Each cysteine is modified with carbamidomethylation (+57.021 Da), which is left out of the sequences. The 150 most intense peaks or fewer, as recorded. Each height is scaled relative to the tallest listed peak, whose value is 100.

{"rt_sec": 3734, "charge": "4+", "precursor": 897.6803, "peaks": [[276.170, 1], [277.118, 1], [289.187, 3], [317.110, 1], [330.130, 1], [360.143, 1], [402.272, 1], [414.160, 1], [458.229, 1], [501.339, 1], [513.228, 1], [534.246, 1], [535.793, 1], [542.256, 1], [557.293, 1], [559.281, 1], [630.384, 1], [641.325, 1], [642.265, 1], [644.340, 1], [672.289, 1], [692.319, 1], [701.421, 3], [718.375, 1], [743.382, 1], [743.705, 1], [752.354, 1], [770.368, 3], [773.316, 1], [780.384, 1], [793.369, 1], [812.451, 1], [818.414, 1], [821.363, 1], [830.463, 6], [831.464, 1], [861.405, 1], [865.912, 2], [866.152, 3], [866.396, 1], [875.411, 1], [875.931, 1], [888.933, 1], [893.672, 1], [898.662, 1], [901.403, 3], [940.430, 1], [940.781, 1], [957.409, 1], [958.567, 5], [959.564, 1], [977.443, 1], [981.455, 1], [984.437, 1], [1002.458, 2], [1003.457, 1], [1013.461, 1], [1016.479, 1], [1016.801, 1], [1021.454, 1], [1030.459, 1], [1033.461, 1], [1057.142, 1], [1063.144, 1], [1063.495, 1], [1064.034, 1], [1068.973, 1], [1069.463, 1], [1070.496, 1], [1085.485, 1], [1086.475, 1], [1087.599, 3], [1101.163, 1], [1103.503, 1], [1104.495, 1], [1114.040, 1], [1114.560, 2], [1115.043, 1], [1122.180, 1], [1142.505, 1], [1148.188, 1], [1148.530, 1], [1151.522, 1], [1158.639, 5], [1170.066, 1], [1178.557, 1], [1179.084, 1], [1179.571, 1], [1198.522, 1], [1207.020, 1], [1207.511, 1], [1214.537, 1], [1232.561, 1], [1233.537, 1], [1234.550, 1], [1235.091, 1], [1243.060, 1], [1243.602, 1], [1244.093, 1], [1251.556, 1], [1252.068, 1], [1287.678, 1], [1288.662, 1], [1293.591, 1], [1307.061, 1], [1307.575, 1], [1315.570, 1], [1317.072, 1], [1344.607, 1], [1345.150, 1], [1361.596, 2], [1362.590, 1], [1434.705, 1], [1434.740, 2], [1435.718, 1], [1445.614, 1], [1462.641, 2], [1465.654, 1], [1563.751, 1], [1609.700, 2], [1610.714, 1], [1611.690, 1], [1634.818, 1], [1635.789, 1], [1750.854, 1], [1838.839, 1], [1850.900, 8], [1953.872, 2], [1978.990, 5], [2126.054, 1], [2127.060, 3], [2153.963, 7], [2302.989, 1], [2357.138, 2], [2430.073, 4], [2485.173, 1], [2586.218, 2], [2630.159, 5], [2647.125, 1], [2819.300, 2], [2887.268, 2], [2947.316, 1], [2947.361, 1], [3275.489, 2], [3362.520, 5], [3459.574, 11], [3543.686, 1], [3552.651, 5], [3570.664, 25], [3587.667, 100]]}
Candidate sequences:
- KPSGGDVEMTTEETFKTDAEFEAEKEAEVLAAK (confidence 99%)
PTMs: none
Calculated mass: 3586.6873 Da
Explained intensity: 39%
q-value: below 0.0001
From protein: Ubiquitin carboxyl-terminal hydrolase (SMACR_06800, A0A8S8ZPZ3)
Protein positions: 407-439
Neutral mass: 3586.692 Da
Assignments: {"289.187": "y3+", "317.110": "internal-SGGD", "330.130": "internal-EAE", "360.143": "internal-TEE", "402.272": "y4+", "414.160": "internal-PSGGD", "501.339": "y5+", "513.228": "internal-PSGGDV", "535.793": "y10-NH3++", "542.256": "b6+", "630.384": "y6+", "641.325": "b7+", "644.340": "y12++", "672.289": "b13-H2O++", "701.421": "y7+", "752.354": "b8-H2O+", "770.368": "b8+", "812.451": "y8-H2O+", "830.463": "y8+", "831.464": "y8+ isotope", "901.403": "b9+", "958.567": "y9+", "959.564": "y9+ isotope", "977.443": "b18++", "984.437": "b10-H2O+", "1002.458": "b10+", "1003.457": "b10+ isotope", "1068.973": "b20-NH3++", "1085.485": "b11-H2O+", "1086.475": "b11-NH3+", "1087.599": "y10+", "1103.503": "b11+", "1114.040": "y20++", "1142.505": "b21-NH3++", "1158.639": "y11+", "1170.066": "y21-NH3++", "1207.020": "b22-NH3++", "1207.511": "b22-NH3++ isotope", "1214.537": "b12-H2O+", "1232.561": "b12+", "1287.678": "y12+", "1307.061": "b24-NH3++", "1315.570": "b24++", "1361.596": "b13+", "1362.590": "b13+ isotope", "1434.740": "y13+", "1445.614": "b14-NH3+", "1462.641": "b14+", "1465.654": "y26-NH3++", "1609.700": "b15+", "1610.714": "b15+ isotope", "1634.818": "y15+", "1838.839": "b17+", "1850.900": "y17+", "1953.872": "b18+", "1978.990": "y18+", "2126.054": "y19+", "2153.963": "b20+", "2430.073": "b22+", "2485.173": "y22+", "2586.218": "y23+", "2630.159": "b24+", "2887.268": "b26+", "2947.361": "y26+", "3275.489": "y30+", "3362.520": "y31+", "3459.574": "y32+"}

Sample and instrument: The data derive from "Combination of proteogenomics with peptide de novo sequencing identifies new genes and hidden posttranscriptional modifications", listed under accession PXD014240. The sample under study is from Sordaria macrospora. Conditions of this sample: strain: R19027 (wild type); genotype: wild type; genome: PRJNA391581; material: mycelium; time: 7 days; medium: BMM liquid medium; method: trypsin digestion, pH 8. The protein sample was treated with trypsin for digestion.